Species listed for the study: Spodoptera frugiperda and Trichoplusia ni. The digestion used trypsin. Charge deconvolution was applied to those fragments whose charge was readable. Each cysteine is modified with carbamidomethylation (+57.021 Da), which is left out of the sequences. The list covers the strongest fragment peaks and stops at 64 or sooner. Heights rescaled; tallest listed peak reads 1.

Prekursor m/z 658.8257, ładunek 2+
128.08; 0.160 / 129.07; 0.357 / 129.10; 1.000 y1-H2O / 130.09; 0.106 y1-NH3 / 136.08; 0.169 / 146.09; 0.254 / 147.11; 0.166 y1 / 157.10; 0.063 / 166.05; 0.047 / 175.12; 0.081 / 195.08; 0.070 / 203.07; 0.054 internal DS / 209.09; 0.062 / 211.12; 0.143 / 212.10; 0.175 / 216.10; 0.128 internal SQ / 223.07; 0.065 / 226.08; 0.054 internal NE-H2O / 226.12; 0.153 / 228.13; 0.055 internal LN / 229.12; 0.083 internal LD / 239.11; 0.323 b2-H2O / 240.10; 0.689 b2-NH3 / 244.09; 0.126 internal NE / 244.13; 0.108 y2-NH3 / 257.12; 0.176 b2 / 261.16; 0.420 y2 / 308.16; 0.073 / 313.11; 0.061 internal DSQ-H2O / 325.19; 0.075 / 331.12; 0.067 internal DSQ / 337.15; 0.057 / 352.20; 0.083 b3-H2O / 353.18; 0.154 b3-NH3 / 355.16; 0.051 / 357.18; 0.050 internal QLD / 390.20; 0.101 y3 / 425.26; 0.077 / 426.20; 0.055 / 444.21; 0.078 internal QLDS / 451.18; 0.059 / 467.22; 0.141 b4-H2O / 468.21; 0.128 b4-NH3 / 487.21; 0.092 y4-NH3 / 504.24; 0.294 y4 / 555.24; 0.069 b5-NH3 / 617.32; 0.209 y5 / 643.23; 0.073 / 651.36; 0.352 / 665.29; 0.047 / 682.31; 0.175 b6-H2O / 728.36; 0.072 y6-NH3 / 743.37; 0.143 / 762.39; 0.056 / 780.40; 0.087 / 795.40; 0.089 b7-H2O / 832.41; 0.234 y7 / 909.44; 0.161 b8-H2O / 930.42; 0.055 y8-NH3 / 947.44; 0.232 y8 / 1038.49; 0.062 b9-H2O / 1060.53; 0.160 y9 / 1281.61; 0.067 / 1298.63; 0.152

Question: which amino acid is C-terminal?
Lysine, i.e. K.

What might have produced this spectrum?
QQLDSQLNENK, probability 0.99

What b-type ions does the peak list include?
b2.